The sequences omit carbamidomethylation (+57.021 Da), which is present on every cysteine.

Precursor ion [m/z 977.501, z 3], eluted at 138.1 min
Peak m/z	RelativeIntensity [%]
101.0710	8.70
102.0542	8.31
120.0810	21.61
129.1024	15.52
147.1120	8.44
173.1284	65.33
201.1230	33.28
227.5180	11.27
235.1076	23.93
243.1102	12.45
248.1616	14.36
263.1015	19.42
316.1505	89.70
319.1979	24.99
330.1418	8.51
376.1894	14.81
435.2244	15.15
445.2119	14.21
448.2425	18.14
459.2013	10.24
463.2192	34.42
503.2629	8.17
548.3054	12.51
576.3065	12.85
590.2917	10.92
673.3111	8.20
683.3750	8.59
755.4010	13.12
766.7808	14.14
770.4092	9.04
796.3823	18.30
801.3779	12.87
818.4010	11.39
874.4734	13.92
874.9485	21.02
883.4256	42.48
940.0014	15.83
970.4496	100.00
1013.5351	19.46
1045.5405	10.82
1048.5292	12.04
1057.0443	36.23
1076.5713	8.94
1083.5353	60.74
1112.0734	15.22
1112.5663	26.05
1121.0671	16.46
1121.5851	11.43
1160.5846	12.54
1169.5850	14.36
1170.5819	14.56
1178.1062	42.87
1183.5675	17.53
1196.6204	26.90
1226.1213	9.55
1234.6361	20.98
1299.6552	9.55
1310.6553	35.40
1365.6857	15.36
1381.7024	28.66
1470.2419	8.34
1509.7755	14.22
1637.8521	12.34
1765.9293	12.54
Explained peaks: 147.1120 (y1 +K) | 248.1616 (y2 +T) | 319.1979 (y3 +A) | 448.2425 (y4 +E) | 796.3823 (y7 +SNF) | 883.4256 (y8 +S) | 970.4496 (y9 +S) | 1083.5353 (y10 +L) | 1196.6204 (y11 +L) | 1310.6553 (y12 +N) | 1381.7024 (y13 +A) | 1509.7755 (y14 +K) | 755.4010 (y14^2) | 1637.8521 (y15 +Q) | 1765.9293 (y16 +Q) | 940.0014 (y17^2 +I) | 1013.5351 (y18^2 +F) | 1057.0443 (y19^2 +S) | 1121.0671 (y20^2 +Q) | 1178.1062 (y21^2 +N) | 1234.6361 (y22^2 +L) | 1365.6857 (y24^2 +DF) | 201.1230 (b2 +SL) | 316.1505 (b3 +D) | 463.2192 (b4 +F) | 576.3065 (b5 +L) | 818.4010 (b7 +NQ) | 129.1024 (y1-18) | 590.2917 (y11-17^2) | 874.9485 (y16-17^2) | 1048.5292 (y19-17^2) | 1112.0734 (y20-18^2) | 1112.5663 (y20-17^2) | 1169.5850 (y21-17^2) | 1226.1213 (y22-17^2) | 1299.6552 (y23-17^2) | 445.2119 (b4-18) | 673.3111 (b6-17) | 801.3779 (b7-17) | 173.1284 (a2) | 435.2244 (a4) | 548.3054 (a5) | 235.1076 (SF internal) | 243.1102 (NQ internal) | 263.1015 (DF internal) | 330.1418 (NQS internal) | 376.1894 (LDF internal) | 503.2629 (FLNQ internal) | 101.0710 (imm Q) | 102.0542 (imm E) | 120.0810 (imm F)
Suggested sequence: SLDFLNQSFIQQKANLLSSSNFEATK
Probability: 99%
PTMs: none | Matched intensity: 89% | Protein's organism: Saccharomyces cerevisiae | Observed mass: 2929.481 Da | Stretches of unproven order: S1-L2, S20-F22

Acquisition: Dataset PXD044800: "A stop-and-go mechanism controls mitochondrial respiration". The specimen is from Saccharomyces cerevisiae. Recorded for this sample: material: mitochondria. The proteins had been digested by trypsin. Acquisition instrument: Orbitrap Exploris 480.